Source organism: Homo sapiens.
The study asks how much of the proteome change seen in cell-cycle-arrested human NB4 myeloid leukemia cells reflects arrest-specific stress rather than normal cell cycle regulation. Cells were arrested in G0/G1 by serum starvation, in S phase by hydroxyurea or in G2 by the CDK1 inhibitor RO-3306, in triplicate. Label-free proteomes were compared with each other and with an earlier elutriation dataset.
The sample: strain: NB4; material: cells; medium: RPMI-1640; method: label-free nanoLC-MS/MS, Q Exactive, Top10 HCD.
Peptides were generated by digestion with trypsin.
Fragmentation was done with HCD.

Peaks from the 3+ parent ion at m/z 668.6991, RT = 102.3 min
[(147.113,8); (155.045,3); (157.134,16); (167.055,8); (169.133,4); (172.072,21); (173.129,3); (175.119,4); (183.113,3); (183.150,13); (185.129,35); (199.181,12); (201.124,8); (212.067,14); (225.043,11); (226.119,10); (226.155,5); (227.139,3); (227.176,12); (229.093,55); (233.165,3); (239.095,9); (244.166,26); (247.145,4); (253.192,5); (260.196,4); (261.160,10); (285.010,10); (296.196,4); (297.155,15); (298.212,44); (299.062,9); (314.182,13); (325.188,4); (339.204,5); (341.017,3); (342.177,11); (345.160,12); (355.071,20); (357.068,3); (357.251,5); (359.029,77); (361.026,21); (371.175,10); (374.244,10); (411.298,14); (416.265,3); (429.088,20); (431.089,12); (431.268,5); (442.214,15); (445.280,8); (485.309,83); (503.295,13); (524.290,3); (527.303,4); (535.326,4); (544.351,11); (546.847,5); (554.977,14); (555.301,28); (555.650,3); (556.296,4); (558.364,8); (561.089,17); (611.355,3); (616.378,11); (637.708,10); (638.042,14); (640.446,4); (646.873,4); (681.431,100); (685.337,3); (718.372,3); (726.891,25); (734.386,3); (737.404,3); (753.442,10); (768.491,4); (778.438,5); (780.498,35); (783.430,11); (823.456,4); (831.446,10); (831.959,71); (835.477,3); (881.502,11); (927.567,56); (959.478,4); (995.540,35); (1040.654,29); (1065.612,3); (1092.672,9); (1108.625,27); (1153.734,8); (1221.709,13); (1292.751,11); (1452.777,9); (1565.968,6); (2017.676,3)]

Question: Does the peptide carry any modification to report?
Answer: Yes, it is modified: carbamylation on the N-terminus and carbamidomethylation on C6.

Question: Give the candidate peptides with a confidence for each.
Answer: [Carbamyl]-QGIPLC[Carbamidomethyl]ALINQHLSGLAR, probability 0.99

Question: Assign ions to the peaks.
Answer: 172.072 (b1), 175.119 (y1), 212.067 (b2-NH3), 229.093 (b2), 298.212 (int(ALI)), 314.182 (a3), 342.177 (b3), 345.160 (int(LC[Carbamidomethyl]A)), 371.175 (int(PLC[Carbamidomethyl])), 416.265 (y4), 442.214 (int(PLC[Carbamidomethyl]A)), 503.295 (y5), 554.977 (y15^3), 611.355 (y11^2), 616.378 (y6), 646.873 (y12^2), 718.372 (y13-NH3^2), 726.891 (y13^2), 753.442 (y7), 783.430 (y14^2), 831.959 (y15^2), 881.502 (y8), 995.540 (y9), 1108.625 (y10), 1221.709 (y11), 1292.751 (y12), 1452.777 (y13)